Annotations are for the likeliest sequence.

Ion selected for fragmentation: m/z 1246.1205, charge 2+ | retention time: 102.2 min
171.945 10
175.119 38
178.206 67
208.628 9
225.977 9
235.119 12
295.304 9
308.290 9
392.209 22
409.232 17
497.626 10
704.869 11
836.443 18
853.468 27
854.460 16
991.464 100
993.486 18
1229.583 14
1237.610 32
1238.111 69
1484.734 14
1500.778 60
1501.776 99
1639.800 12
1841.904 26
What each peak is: {"y1": 175.119, "y3": 409.232, "y7": 853.468, "y12": 1500.778, "b8": 991.464, "y3-NH3": 392.209, "y7-NH3": 836.443, "p-NH3++": 1237.610, "PH internal": 235.119, "p-NH3++ M+1": 1238.111, "y12 M+1": 1501.776}
What it could be:
  FFAREPQDSYHFLPFSLPHR, probability 60%
  something else, probability 40%
Neutral mass: 2490.226 Da

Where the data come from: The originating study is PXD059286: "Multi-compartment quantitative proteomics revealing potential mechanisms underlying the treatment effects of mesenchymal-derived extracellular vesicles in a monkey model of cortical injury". The biological material was derived from Macaca mulatta. Recorded for this sample: material: depleted plasma; health: cortical injury of primary motor cortex; time: 14 days after injury (before second infusion). Digest: trypsin. Spectra were recorded on Orbitrap Fusion Lumos using HCD fragmentation.